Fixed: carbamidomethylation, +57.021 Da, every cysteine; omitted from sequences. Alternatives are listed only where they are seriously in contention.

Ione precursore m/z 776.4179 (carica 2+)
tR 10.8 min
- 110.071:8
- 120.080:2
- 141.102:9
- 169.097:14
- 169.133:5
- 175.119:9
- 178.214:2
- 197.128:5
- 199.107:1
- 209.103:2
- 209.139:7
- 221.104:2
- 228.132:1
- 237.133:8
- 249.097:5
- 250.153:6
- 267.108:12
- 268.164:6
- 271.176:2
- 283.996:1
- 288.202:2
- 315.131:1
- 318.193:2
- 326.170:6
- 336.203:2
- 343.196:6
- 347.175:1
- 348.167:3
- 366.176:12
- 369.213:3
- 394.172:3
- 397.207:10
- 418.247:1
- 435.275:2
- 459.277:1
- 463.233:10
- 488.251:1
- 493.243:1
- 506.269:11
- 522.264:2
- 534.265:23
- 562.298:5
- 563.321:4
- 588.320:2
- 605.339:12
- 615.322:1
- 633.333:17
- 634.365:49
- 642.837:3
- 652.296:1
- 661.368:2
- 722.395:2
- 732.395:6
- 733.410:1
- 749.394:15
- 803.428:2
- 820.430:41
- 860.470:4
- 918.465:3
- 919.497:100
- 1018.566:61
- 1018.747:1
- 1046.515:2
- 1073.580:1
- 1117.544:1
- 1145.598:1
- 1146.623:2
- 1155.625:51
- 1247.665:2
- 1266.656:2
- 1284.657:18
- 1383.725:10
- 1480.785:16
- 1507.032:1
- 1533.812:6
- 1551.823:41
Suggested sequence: APVEHVVADAGAFLR (99%)
Mods: none
Share of listed intensity explained: 90%
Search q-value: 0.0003
Measured neutral mass: 1550.821 Da
Order taken from the database: A10-G11
Marked peaks: 175.119 (y1) | 288.202 (y2) | 435.275 (y3) | 634.365 (y6) | 749.394 (y7) | 820.430 (y8) | 919.497 (y9) | 1018.566 (y10) | 1155.625 (y11) | 1284.657 (y12) | 642.837 (y12²⁺) | 1383.725 (y13) | 1480.785 (y14) | 169.097 (b2) | 268.164 (b3) | 397.207 (b4) | 534.265 (b5) | 633.333 (b6) | 732.395 (b7) | 918.465 (b9) | 1046.515 (b11) | 271.176 (y2-NH3) | 418.247 (y3-NH3) | 1266.656 (y12-H2O) | 250.153 (b3-H2O) | 615.322 (b6-H2O) | 141.102 (a2) | 369.213 (a4) | 506.269 (a5) | 605.339 (a6) | 1551.823 (precursor) | 169.133 (internal PV-CO) | 197.128 (internal PV) | 209.139 (internal HV-CO) | 237.133 (internal HV) | 249.097 (internal EH-H2O) | 267.108 (internal EH) | 315.131 (internal ADAG) | 326.170 (internal PVE) | 336.203 (internal HVV) | 348.167 (internal VEH-H2O) | 366.176 (internal VEH) | 562.298 (internal PVEHV) | 661.368 (internal PVEHVV) | 110.071 (H immonium) | 120.080 (F immonium)

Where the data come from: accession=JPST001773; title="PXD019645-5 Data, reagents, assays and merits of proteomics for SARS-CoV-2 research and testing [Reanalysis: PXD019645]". Enzyme: trypsin. Measurements were performed with Orbitrap Fusion Lumos as the instrument.